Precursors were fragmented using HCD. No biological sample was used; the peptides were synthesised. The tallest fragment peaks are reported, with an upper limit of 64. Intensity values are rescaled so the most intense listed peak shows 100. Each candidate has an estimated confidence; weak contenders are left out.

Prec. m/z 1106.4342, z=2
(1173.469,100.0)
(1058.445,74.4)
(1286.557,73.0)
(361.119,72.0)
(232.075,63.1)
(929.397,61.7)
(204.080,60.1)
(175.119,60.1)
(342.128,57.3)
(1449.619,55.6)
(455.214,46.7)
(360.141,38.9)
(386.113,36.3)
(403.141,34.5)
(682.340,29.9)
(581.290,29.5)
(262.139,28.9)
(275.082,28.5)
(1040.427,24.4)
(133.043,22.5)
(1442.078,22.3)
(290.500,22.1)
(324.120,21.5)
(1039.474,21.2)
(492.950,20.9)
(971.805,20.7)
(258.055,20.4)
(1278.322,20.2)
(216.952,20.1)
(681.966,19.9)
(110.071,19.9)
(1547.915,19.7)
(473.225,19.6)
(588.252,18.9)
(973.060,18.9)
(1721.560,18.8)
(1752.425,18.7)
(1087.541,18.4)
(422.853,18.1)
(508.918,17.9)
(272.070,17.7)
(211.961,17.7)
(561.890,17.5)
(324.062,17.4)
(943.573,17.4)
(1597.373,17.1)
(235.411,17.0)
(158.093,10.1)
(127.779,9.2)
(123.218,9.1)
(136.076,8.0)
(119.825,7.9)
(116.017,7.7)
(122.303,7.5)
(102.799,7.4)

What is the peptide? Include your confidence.
C[Carbamidomethyl]AEC[Carbamidomethyl]NQYLDESC[Carbamidomethyl]TC[Carbamidomethyl]FVR (99%)

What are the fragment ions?
175.12 y1 | 581.29 y4 | 682.34 y5 | 929.40 y7 | 1058.45 y8 | 1173.47 y9 | 1286.56 y10 | 1449.62 y11 | 232.08 b2 | 361.12 b3 | 158.09 y1-NH3 | 1040.43 y8-H2O | 133.04 a1 | 204.08 a2 | 275.08 internal C[Carbamidomethyl]N | 403.14 internal C[Carbamidomethyl]NQ | 136.08 Y immonium